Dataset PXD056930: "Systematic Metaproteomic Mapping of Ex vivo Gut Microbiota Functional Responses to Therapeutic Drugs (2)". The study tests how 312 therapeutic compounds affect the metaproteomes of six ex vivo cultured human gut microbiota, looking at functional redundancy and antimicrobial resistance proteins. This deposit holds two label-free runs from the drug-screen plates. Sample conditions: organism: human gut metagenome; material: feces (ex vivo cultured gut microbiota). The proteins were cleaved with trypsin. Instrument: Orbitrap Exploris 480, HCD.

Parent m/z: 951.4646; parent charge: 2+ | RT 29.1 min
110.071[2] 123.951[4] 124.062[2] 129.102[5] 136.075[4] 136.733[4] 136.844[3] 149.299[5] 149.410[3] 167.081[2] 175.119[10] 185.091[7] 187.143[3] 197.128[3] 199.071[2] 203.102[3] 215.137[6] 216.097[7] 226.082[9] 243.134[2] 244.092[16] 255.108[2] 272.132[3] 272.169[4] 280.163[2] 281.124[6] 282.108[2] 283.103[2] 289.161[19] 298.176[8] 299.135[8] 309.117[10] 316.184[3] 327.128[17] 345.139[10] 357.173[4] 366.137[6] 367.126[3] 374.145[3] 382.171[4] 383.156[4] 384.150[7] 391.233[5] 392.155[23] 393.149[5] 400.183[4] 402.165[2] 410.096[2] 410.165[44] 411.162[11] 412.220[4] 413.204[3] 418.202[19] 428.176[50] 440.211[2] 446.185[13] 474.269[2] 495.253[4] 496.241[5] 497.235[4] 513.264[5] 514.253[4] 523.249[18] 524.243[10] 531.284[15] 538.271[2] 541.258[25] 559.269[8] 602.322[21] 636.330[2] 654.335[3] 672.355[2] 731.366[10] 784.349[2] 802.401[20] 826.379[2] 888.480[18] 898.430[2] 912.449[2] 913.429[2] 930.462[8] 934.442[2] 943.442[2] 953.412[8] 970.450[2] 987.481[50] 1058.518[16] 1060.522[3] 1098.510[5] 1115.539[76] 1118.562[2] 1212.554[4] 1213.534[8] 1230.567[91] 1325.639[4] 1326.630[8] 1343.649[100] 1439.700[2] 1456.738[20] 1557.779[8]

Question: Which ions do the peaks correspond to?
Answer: 175.119 -> y1 +R | 289.161 -> y2 +N | 418.202 -> y3 +E | 531.284 -> y4 +I | 602.322 -> y5 +A | 731.366 -> y6 +E | 802.401 -> y7 +A | 930.462 -> y8 +Q | 987.481 -> y9 +G | 1058.518 -> y10 +A | 1115.539 -> y11 +G | 1230.567 -> y12 +D | 1343.649 -> y13 +I | 1456.738 -> y14 +I | 1557.779 -> y15 +T | 244.092 -> b2 +EN | 345.139 -> b3 +T | 446.185 -> b4 +T | 559.269 -> b5 +I | 672.355 -> b6 +I | 272.132 -> y2-NH3 | 912.449 -> y8-H2O | 913.429 -> y8-NH3 | 970.450 -> y9-NH3 | 1098.510 -> y11-NH3 | 1212.554 -> y12-H2O | 1213.534 -> y12-NH3 | 1325.639 -> y13-H2O | 1326.630 -> y13-NH3 | 1439.700 -> y14-NH3 | 226.082 -> b2-H2O | 327.128 -> b3-H2O | 428.176 -> b4-H2O | 541.258 -> b5-H2O | 216.097 -> a2 | 185.091 -> internal TT-H2O | 187.143 -> internal TI-CO | 197.128 -> internal TI-H2O | 203.102 -> internal TT | 215.137 -> internal TI | 243.134 -> internal IE | 298.176 -> internal TTI-H2O | 316.184 -> internal TTI | 357.173 -> internal IEN | 400.183 -> internal QAEA

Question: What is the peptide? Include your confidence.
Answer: ENTTIIDGAGQAEAIENR
ID confidence: secure, 99%

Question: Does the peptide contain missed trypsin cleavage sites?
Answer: Count: 0.

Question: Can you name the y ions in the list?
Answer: y1, y2, y3, y4, y5, y6, y7, y8, y9, y10, y11, y12, y13, y14 and y15.

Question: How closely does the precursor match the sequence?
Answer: Theory gives m/z 951.4636; the error is then +1.1 ppm.